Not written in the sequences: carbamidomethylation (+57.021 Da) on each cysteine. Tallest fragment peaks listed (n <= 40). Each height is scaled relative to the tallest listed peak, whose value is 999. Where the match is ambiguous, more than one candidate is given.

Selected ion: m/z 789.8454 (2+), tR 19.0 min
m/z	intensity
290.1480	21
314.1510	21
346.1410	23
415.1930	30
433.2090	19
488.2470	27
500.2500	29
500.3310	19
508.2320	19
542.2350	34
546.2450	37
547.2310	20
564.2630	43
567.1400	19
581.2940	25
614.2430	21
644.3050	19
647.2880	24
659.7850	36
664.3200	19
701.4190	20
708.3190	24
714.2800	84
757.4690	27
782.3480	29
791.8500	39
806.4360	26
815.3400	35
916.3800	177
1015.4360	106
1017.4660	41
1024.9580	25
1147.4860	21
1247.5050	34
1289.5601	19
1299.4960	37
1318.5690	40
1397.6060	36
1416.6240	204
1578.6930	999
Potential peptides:
  YPATMVTTGDHDDR - 99%
Precursor mass error: -1.1 ppm | Explained intensity: 69% | Cleavages seen: 9 of 13 | Neutral mass: 1577.676 Da | Order not shown by the fragments: A3-T4, G9-D10, H11-D12, D13-R14
Assigned peaks: 290.15 = y2 | 314.15 = b3-H2O | 415.19 = b4-H2O | 433.21 = b4 | 508.23 = y9²⁺ | 542.24 = y4 | 546.25 = b5-H2O | 659.79 = y12²⁺ | 708.32 = y13²⁺ | 714.28 = y6 | 815.34 = y7 | 916.38 = y8 | 1015.44 = y9 | 1289.56 = b12 | 1318.57 = y12 | 1397.61 = y13-H2O | 1578.69 = precursor

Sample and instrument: Sampled organism(s): Flavobacterium johnsoniae. The peptides result from digestion with trypsin. The instrument was timsTOF Pro.